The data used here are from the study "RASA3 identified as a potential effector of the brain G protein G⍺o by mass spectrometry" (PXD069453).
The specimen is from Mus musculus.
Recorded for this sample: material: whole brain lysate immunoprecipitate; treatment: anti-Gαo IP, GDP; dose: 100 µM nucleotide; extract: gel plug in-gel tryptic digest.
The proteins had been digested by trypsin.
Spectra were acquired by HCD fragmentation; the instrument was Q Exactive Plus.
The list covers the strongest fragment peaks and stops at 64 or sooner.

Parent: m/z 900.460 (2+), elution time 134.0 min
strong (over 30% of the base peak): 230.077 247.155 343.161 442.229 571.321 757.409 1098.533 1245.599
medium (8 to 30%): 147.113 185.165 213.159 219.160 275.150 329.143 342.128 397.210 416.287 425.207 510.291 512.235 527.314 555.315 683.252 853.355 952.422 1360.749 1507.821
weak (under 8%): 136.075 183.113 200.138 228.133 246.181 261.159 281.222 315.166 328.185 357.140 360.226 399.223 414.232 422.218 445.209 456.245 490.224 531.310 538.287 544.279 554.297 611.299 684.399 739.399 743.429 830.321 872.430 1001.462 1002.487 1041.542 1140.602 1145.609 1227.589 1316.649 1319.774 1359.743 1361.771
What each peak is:
| m/z | ion |
|---|---|
| 147.113 | y1+ |
| 185.165 | a2+ |
| 200.138 | internal NI-CO |
| 213.159 | b2+ |
| 228.133 | internal NI |
| 230.077 | internal DN |
| 246.181 | y2+ |
| 261.159 | internal IF |
| 328.185 | b3+ |
| 329.143 | internal VDN |
| 342.128 | internal PED |
| 343.161 | internal DNI |
| 414.232 | a4+ |
| 416.287 | y4+ |
| 425.207 | b4-NH3+ |
| 442.229 | b4+ |
| 512.235 | internal PEDGL |
| 527.314 | a5+ |
| 531.310 | y5+ |
| 538.287 | b5-NH3+ |
| 555.315 | b5+ |
| 611.299 | internal PEDGLV |
| 683.252 | internal PEDPED |
| 739.399 | y7-H2O+ |
| 757.409 | y7+ |
| 872.430 | y8+ |
| 1001.462 | y9+ |
| 1098.533 | y10+ |
| 1227.589 | y11-H2O+ |
| 1245.599 | y11+ |
Candidate: LVDNIFPEDPEDGLVK
Match confidence: 0.99
Modifications: none | Formula: C81H126N18O28 | Intensity explained: 67% | Bond coverage: 12 of 15 | Source protein: Protein EFR3 homolog B (Efr3b, Q6ZQ18) | Protein positions: 18-33 | Protein's organism: Mus musculus | Order not fixed by the main ion series: L1-V2, P10-E11, G13-L14